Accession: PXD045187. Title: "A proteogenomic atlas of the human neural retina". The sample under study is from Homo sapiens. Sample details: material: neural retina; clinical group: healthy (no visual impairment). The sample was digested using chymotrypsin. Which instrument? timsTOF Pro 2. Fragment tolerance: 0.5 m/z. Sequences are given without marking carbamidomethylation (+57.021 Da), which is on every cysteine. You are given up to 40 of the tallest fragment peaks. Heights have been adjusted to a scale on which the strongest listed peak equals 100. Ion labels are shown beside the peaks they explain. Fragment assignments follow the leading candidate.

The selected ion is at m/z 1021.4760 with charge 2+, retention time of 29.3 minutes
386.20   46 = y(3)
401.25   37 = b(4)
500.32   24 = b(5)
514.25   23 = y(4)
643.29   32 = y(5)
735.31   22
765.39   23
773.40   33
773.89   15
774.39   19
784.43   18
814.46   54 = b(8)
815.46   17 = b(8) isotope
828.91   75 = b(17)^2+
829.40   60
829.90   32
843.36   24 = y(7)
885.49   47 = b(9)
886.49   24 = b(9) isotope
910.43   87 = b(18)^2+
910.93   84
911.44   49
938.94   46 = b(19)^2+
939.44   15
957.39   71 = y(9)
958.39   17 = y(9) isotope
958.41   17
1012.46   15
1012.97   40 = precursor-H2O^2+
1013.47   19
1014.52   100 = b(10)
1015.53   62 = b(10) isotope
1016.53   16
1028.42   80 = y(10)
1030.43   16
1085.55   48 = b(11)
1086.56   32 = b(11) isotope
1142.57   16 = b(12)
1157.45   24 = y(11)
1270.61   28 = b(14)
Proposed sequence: VMAVVDKAAEAGGAEEQYGF
Estimated confidence: 99%
Mods: none
Precursor mass error: -4.3 ppm
From protein: Microtubule-associated protein 1B (MAP1B, P46821)
Precursor neutral mass: 2040.937 Da
Residues whose order the peaks leave open: V1-V4, D6-A8